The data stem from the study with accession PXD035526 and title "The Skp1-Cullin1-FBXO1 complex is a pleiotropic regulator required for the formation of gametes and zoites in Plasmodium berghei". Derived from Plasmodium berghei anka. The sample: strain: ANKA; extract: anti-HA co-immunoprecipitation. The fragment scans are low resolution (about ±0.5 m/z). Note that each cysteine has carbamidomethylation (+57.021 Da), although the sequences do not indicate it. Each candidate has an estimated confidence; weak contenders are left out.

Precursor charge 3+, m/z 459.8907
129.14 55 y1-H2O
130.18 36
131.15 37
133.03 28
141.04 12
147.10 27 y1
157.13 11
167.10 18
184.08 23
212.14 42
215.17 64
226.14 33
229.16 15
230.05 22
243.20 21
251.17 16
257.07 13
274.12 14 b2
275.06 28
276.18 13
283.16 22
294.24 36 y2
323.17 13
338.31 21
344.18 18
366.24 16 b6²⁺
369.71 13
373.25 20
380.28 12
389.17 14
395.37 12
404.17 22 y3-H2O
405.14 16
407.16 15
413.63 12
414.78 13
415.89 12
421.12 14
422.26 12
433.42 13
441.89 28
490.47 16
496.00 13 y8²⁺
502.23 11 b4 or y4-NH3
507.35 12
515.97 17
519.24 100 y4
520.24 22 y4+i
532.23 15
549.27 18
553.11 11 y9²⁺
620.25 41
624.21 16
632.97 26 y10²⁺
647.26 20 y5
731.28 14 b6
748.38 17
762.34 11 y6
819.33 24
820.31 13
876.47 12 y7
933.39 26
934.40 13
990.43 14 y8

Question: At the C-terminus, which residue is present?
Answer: Lysine [K].

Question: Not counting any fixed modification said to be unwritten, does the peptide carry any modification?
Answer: No modifications to list.

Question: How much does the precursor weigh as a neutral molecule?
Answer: 1376.650 Da [(m/z − 1.00728) × 3].

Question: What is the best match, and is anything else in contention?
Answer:
1. LCNNNDKPQFK [99%]